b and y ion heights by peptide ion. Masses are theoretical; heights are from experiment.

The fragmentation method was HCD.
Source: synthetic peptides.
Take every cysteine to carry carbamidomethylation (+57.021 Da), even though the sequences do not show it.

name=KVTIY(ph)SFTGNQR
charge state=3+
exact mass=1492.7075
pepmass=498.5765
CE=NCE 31
│ m/z │ rel_int │ ion │
│ 175.119 │ 100 │ y1 │
│ 228.171 │ 50 │ b2 │
│ 288.148 │ 110 │ y5++ │
│ 303.178 │ 60 │ y2 │
│ 329.218 │ 40 │ b3 │
│ 343.170 │ 10 │ b5++ │
│ 386.686 │ 20 │ b6++ │
│ 417.220 │ 170 │ y3 │
│ 442.302 │ 220 │ b4 │
│ 474.242 │ 999 │ y4 │
│ 510.744 │ 50 │ b8++ │
│ 575.290 │ 899 │ y5 │
│ 685.332 │ 120 │ b5 │
│ 722.358 │ 80 │ y6 │
│ 772.364 │ 310 │ b6 │
│ 809.390 │ 70 │ y7 │
│ 919.432 │ 140 │ b7 │
//

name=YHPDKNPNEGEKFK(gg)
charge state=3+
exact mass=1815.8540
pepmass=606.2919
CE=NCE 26
│ m/z │ rel_int │ ion │
│ 261.156 │ 10 │ y1 │
│ 301.130 │ 380 │ b2 │
│ 408.224 │ 10 │ y2 │
│ 531.764 │ 30 │ y8++ │
│ 548.246 │ 10 │ b9++ │
│ 652.833 │ 30 │ y10++ │
│ 710.347 │ 10 │ y11++ │
│ 722.383 │ 30 │ y5 │
│ 758.873 │ 999 │ y12++ │
│ 851.426 │ 10 │ y6 │
│ 852.400 │ 10 │ b7 │
│ 1062.521 │ 30 │ y8 │
│ 1176.564 │ 10 │ y9 │
//

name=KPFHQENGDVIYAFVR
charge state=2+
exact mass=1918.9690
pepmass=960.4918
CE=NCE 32
│ m/z │ rel_int │ ion │
│ 175.119 │ 370 │ y1 │
│ 226.155 │ 110 │ b2 │
│ 274.187 │ 90 │ y2 │
│ 373.223 │ 230 │ b3 │
│ 421.256 │ 130 │ y3 │
│ 492.293 │ 260 │ y4 │
│ 510.282 │ 320 │ b4 │
│ 527.241 │ 30 │ b9++ │
│ 576.775 │ 70 │ b10++ │
│ 633.317 │ 50 │ b11++ │
│ 638.341 │ 170 │ b5 │
│ 655.356 │ 250 │ y5 │
│ 705.854 │ 30 │ y12++ │
│ 714.849 │ 70 │ b12++ │
│ 750.367 │ 90 │ b13++ │
│ 767.383 │ 90 │ b6 │
│ 768.440 │ 170 │ y6 │
│ 774.384 │ 999 │ y13++ │
│ 823.902 │ 30 │ b14++ │
│ 847.918 │ 210 │ y14++ │
│ 867.509 │ 549 │ y7 │
│ 881.426 │ 70 │ b7 │
│ 896.444 │ 559 │ y15++ │
│ 938.448 │ 20 │ b8 │
│ 982.536 │ 80 │ y8 │
│ 1039.557 │ 250 │ y9 │
│ 1053.475 │ 130 │ b9 │
│ 1152.543 │ 60 │ b10 │
│ 1153.600 │ 420 │ y10 │
│ 1265.627 │ 130 │ b11 │
│ 1282.643 │ 649 │ y11 │
│ 1410.701 │ 649 │ y12 │
│ 1428.691 │ 30 │ b12 │
│ 1499.728 │ 40 │ b13 │
│ 1547.760 │ 370 │ y13 │
│ 1646.796 │ 20 │ b14 │
│ 1694.828 │ 190 │ y14 │
│ 1745.865 │ 20 │ b15 │
│ 1791.881 │ 40 │ y15 │
//

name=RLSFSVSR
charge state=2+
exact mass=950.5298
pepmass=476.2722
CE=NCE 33
│ m/z │ rel_int │ ion │
│ 175.119 │ 999 │ y1 │
│ 262.151 │ 70 │ y2 │
│ 270.192 │ 60 │ b2 │
│ 357.224 │ 40 │ b3 │
│ 448.251 │ 110 │ y4 │
│ 504.293 │ 140 │ b4 │
│ 591.325 │ 500 │ b5 │
│ 595.320 │ 150 │ y5 │
│ 682.352 │ 729 │ y6 │
│ 690.393 │ 400 │ b6 │
│ 777.425 │ 410 │ b7 │
│ 795.436 │ 819 │ y7 │
//

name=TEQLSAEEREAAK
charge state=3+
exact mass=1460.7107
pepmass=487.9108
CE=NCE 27
│ m/z │ rel_int │ ion │
│ 147.113 │ 50 │ y1 │
│ 218.150 │ 20 │ y2 │
│ 231.098 │ 310 │ b2 │
│ 289.187 │ 20 │ y3 │
│ 352.190 │ 50 │ y6++ │
│ 359.156 │ 80 │ b3 │
│ 416.712 │ 30 │ y7++ │
│ 452.230 │ 80 │ y8++ │
│ 472.240 │ 10 │ b4 │
│ 495.746 │ 410 │ y9++ │
│ 552.288 │ 500 │ y10++ │
│ 574.331 │ 20 │ y5 │
│ 616.318 │ 999 │ y11++ │
│ 680.839 │ 170 │ y12++ │
│ 703.373 │ 20 │ y6 │
│ 832.416 │ 20 │ y7 │
│ 903.453 │ 30 │ y8 │
│ 990.485 │ 80 │ y9 │
│ 1103.569 │ 10 │ y10 │
//

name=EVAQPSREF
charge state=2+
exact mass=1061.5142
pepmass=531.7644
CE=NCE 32
│ m/z │ rel_int │ ion │
│ 166.086 │ 10 │ y1 │
│ 229.118 │ 100 │ b2 │
│ 300.155 │ 30 │ b3 │
│ 318.161 │ 50 │ y5++ │
│ 451.230 │ 10 │ y3 │
│ 538.262 │ 30 │ y4 │
│ 635.315 │ 999 │ y5 │
│ 763.373 │ 90 │ y6 │
│ 834.410 │ 320 │ y7 │
//